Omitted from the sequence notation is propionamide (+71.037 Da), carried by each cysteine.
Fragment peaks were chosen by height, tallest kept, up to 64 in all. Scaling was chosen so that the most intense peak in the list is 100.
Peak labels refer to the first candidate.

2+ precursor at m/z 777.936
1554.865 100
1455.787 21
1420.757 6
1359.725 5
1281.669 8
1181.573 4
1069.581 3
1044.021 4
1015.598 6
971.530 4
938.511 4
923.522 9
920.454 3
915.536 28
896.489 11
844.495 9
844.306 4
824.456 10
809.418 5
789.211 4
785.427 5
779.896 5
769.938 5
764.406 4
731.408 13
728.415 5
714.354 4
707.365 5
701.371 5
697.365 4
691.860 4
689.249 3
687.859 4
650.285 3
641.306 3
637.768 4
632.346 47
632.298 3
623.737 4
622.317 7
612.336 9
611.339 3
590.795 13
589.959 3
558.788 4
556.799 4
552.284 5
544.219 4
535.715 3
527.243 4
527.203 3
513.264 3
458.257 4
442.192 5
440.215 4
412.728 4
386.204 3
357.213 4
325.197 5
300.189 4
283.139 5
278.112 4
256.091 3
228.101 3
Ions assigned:
* 440.22 = b5
* 442.19 = internal PDGAT
* 622.32 = b7-H2O
* 632.35 = y5
* 731.41 = y6
* 824.46 = b9
* 844.50 = y7
* 915.54 = y8
* 923.52 = b10
* 1455.79 = y14
* 1554.87 = prec
Suggested sequence: VPDGATVALVPCLTK
Assignment confidence: 90%
Calculated mass: 1553.8487 Da
Cleavages seen: 6 of 14
Protein: Plexin-B1 (PLXNB1, O43157)
Position in protein: 1841-1855
Protein's organism: Homo sapiens
Order not fixed by the main ion series: P2-A5, T6-V7, P11-K15

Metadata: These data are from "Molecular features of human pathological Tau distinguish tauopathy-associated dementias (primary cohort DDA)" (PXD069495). This one is from Homo sapiens. Sample conditions: material: cerebral cortex; clinical group: Alzheimer disease; extract: sarkosyl-insoluble fraction. The peptides result from digestion with trypsin. MS/MS acquired on timsTOF Pro.